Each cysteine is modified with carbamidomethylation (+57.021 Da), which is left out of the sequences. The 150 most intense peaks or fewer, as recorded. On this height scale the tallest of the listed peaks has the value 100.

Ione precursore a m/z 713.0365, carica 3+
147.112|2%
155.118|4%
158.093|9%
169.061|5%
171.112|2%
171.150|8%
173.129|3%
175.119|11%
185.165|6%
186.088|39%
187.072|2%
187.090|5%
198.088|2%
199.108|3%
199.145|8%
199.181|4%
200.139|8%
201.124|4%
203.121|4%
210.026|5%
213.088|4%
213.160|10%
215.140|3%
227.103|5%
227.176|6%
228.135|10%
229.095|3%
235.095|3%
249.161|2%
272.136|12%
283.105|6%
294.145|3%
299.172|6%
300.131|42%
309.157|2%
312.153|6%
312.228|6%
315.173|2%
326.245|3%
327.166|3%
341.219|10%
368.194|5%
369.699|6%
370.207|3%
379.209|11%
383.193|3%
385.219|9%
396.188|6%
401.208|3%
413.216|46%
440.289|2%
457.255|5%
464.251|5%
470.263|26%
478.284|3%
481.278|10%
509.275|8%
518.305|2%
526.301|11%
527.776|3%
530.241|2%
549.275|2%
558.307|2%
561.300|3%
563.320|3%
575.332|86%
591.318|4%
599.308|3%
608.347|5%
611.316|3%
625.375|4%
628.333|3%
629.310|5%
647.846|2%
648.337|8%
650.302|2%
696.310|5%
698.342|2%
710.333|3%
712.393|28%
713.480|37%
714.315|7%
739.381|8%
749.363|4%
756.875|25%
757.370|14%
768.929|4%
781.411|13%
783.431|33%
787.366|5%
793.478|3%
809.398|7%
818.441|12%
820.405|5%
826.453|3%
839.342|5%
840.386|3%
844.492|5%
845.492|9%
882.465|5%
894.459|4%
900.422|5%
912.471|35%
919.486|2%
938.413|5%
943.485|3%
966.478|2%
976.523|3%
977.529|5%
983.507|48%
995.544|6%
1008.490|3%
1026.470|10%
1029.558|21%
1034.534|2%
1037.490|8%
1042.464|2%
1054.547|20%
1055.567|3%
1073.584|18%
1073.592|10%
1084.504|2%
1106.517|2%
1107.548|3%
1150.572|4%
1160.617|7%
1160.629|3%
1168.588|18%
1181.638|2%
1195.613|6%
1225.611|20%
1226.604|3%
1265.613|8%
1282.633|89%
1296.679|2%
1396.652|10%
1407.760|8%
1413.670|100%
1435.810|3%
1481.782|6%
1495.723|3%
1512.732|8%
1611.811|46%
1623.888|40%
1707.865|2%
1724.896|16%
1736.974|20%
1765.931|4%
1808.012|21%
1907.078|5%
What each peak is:
* 175.119 = y_1
* 379.209 = y_3
* 575.332 = y_5
* 783.431 = y_7
* 912.471 = y_8
* 983.507 = y_9
* 1054.547 = y_10
* 527.776 = y_10 2+
* 1168.588 = y_11
* 1225.611 = y_12
* 1282.633 = y_13
* 1413.670 = y_14
* 1512.732 = y_15
* 756.875 = y_15 2+
* 1611.811 = y_16
* 1724.896 = y_17
* 919.486 = y_18 2+
* 976.523 = y_19 2+
* 186.088 = b_2
* 300.131 = b_3
* 413.216 = b_4
* 526.301 = b_5
* 625.375 = b_6
* 558.307 = y_5-NH3
* 894.459 = y_8-H2O
* 966.478 = y_9-NH3
* 1150.572 = y_11-H2O
* 1265.613 = y_13-NH3
* 1396.652 = y_14-NH3
* 1495.723 = y_15-NH3
* 1707.865 = y_17-NH3
* 169.061 = b_2-NH3
* 283.105 = b_3-NH3
* 396.188 = b_4-NH3
* 509.275 = b_5-NH3
* 608.347 = b_6-NH3
* 158.093 = a_2
* 272.136 = a_3
* 385.219 = a_4
* 171.150 = VV-CO internal
* 185.165 = IV-CO internal
* 199.145 = VV internal
* 199.181 = LI-CO internal
* 200.139 = NL-CO internal
* 213.160 = IV internal
* 227.176 = LI internal
* 228.135 = NL internal
* 229.095 = GGN internal
* 299.172 = ANL internal
* 312.228 = IVV internal
* 326.245 = LIV internal
* 341.219 = NLI internal
* 440.289 = NLIV internal
* 187.090 = b_2 isotope
* 757.370 = y_15 2+ isotope
Best hit: NANLIVVMGGNAAEAHPVGFR (confidence 99%)
Formula: C93H149N29O27S | Mass error: -1.0 ppm | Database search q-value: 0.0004 | Stretches of unproven order: N1-A2, A15-H16, P17-V18, G19-F20

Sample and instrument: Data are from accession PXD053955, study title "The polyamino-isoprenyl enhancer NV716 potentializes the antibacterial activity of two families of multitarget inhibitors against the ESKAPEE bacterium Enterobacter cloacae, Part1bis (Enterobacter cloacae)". The specimen is from Enterobacter cloacae. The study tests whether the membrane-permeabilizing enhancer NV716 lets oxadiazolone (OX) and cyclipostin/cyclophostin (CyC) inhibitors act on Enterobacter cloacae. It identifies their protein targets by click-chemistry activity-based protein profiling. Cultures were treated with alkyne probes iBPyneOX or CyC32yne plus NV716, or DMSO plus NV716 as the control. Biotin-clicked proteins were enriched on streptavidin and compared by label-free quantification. Recorded for this sample: strain: ATCC 23355; material: cell lysate; extract: streptavidin enrichment of click-labelled proteins. Digestion: trypsin. What were the spectra measured on? Q Exactive Plus. Where isotope peaks gave a fragment's charge, it was converted to its singly charged m/z.